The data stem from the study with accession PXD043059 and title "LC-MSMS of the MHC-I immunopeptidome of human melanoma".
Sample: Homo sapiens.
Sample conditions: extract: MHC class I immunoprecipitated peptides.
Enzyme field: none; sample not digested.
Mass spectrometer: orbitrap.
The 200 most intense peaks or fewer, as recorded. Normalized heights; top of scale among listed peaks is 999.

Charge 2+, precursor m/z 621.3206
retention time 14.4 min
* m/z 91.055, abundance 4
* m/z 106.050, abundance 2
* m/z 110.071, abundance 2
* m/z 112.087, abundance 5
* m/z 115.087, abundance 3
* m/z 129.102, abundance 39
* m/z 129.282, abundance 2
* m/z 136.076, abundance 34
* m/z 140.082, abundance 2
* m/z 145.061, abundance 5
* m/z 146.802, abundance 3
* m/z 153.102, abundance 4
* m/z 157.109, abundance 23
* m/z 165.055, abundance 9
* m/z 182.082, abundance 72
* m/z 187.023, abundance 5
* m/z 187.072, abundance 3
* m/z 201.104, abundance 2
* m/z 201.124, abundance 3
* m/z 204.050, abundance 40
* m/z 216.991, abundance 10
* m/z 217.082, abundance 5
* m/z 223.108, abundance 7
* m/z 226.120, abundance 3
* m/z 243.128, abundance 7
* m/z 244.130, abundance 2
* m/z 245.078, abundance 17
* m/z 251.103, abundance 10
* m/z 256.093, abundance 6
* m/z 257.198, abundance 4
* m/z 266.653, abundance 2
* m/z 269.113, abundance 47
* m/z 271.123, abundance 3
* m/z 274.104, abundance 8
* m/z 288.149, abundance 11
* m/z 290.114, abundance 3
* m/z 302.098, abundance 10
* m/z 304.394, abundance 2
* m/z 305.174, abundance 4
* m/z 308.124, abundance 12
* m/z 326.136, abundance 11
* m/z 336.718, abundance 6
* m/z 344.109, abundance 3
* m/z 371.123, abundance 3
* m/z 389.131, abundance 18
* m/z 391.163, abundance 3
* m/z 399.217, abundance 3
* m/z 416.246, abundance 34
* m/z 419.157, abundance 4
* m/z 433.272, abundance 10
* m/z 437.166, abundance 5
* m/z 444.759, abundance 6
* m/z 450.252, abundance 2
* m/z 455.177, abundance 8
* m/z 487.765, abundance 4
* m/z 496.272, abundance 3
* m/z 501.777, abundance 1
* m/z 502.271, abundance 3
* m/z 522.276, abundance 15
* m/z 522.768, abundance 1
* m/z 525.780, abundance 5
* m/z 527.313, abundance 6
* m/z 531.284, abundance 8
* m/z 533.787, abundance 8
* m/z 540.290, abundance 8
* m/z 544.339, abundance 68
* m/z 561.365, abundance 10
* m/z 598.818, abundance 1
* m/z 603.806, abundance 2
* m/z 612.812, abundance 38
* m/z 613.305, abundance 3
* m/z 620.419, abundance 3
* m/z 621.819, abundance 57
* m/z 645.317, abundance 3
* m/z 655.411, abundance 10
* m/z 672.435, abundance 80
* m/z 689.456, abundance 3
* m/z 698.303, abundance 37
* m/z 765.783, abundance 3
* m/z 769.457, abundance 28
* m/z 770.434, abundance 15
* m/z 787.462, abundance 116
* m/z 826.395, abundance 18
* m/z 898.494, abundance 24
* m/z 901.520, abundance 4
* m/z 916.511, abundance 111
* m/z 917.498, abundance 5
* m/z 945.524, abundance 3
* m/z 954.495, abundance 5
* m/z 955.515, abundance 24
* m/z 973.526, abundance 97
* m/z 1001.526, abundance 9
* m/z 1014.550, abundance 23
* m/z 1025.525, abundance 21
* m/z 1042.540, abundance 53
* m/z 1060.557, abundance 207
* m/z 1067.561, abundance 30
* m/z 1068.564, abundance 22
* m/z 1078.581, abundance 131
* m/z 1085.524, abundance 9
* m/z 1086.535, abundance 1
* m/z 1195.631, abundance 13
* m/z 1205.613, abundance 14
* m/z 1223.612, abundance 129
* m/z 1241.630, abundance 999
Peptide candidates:
  RMKKKDEGSY (almost certain, 99%)
PTMs: none
Monoisotopic mass: 1240.6234 Da
Precursor mass error: +2.6 ppm
Share of listed intensity explained: 75%
Bond coverage: 9 of 9
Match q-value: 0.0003
Precursor neutral mass: 1240.627 Da
Marked peaks: 182.082: y1+, 269.113: y2+, 326.136: y3+, 455.177: y4+, 698.303: y6+, 826.395: y7+, 954.495: y8+, 1085.524: y9+, 288.149: b2+, 416.246: b3+, 544.339: b4+, 672.435: b5+, 336.718: b5++, 787.462: b6+, 916.511: b7+, 973.526: b8+, 1060.557: b9+, 251.103: y2-H2O+, 308.124: y3-H2O+, 437.166: y4-H2O+, 271.123: b2-NH3+, 399.217: b3-NH3+, 527.313: b4-NH3+, 655.411: b5-NH3+, 769.457: b6-H2O+, 770.434: b6-NH3+, 898.494: b7-H2O+, 955.515: b8-H2O+, 1042.540: b9-H2O+, 612.812: p-NH3++, 1241.630: p+, 145.061: int. GS, 187.072: int. EG, 217.082: int. DE-CO, 244.130: int. KD, 245.078: int. DE, 256.093: int. EGS-H2O, 257.198: int. KK, 274.104: int. EGS, 302.098: int. DEG, 389.131: int. DEGS, 112.087: imm R-NH3, 136.076: imm Y, 1086.535: y9+ isotope